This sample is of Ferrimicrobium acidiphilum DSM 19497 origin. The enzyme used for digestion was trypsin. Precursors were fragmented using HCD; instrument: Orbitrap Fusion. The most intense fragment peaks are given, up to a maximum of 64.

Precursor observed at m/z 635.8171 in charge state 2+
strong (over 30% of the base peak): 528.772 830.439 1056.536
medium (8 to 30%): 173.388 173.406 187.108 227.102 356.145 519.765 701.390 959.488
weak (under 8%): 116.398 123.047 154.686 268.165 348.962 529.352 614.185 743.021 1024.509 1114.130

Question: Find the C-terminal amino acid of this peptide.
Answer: Arginine (R).

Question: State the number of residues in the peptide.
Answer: The peptide is 11 residues long.

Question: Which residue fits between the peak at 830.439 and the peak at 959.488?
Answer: A difference of 129.049 is observed; it matches glutamate (E), residue mass 129.043.

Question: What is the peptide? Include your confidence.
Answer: DVPEEGDLLQR
How sure: 99%
Competing matches: none

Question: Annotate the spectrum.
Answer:
- a2, 187.108
- int(PE), 227.102
- int(PEE), 356.145
- y9-H2O^2, 519.765
- y9^2, 528.772
- y4, 529.352
- y6, 701.390
- y7, 830.439
- y8, 959.488
- y9, 1056.536